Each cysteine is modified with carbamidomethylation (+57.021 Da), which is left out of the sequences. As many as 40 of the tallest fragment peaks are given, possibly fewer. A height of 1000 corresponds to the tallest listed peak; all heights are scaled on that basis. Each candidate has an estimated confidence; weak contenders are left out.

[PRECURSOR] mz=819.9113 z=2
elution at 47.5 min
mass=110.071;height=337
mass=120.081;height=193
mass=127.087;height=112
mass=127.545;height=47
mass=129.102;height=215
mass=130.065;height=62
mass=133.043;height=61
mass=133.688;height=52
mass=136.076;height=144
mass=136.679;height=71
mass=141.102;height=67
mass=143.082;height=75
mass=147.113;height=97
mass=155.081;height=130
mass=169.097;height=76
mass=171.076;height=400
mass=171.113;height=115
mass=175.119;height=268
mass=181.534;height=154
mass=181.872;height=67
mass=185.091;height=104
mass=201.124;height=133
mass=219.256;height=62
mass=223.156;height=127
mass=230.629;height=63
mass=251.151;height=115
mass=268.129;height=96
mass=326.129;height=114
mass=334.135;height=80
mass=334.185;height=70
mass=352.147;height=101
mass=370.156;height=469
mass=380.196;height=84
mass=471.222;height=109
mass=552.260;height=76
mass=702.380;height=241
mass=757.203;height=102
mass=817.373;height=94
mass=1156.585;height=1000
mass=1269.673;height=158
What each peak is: 110.07: imm. H; 175.12: y(1)+; 185.09: internal PS; 223.16: internal HL-CO; 251.15: internal HL; 352.15: b(3)-H2O+; 370.16: b(3)+; 471.22: y(4)-NH3+; 702.38: y(6)+; 1156.59: y(10)+; 1269.67: y(11)+
Rank 1: MTHLPELDTLPSER
Confidence in the match: fairly high
Elemental formula: C70H115N19O24S
Calculated monoisotopic mass: 1637.8083 Da
Share of listed intensity explained: 49%
Bond coverage: 4 of 13
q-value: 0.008
Protein match: SEC24 homolog B, COPII coat complex component (Sec24b, Q80ZX0)
Species: Mus musculus
Residues the ladder does not order: M1-H3, P5-D8, T9-E13

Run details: The analysed material came from Mus musculus. Cleavage enzyme: trypsin. The fragmentation method was HCD, and the measurements were made on LTQ Orbitrap Elite.